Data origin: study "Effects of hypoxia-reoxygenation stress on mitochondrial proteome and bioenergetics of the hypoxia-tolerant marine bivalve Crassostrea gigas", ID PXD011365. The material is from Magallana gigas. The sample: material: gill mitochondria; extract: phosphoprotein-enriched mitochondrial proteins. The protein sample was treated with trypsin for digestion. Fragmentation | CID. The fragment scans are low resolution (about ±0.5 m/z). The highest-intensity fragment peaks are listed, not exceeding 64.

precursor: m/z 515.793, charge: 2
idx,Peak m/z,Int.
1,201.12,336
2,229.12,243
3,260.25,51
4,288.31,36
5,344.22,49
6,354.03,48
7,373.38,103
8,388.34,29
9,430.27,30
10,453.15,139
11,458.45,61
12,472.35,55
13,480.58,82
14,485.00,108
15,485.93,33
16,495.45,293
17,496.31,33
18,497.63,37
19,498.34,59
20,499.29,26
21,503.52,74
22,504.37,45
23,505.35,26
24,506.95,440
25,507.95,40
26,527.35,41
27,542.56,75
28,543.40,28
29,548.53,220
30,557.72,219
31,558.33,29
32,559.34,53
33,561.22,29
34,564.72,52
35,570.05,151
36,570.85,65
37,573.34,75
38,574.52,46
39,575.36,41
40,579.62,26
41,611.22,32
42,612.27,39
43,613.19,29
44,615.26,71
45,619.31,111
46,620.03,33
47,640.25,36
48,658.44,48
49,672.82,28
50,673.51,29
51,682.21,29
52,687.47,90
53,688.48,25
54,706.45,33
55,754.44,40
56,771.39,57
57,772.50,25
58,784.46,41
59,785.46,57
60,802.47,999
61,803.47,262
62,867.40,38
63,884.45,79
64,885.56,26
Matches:
1) DIDNTVILK (0.99)
PTMs: none
Elemental formula: C45H79N11O16
Bonds covered: 7 of 8
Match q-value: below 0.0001
Measured neutral mass: 1029.571 Da
Order not shown by the fragments: D1-I2
Marked peaks: 260.25 -> y(2), 373.38 -> y(3), 472.35 -> y(4), 573.34 -> y(5), 687.47 -> y(6), 802.47 -> y(7), 229.12 -> b(2), 559.34 -> b(5), 658.44 -> b(6), 771.39 -> b(7), 884.45 -> b(8), 784.46 -> y(7)-H2O, 785.46 -> y(7)-NH3, 640.25 -> b(6)-H2O, 754.44 -> b(7)-NH3, 867.40 -> b(8)-NH3, 201.12 -> a(2), 506.95 -> precursor-H2O^2, 688.48 -> y(6) 13C, 772.50 -> b(7) 13C, 803.47 -> y(7) 13C, 885.56 -> b(8) 13C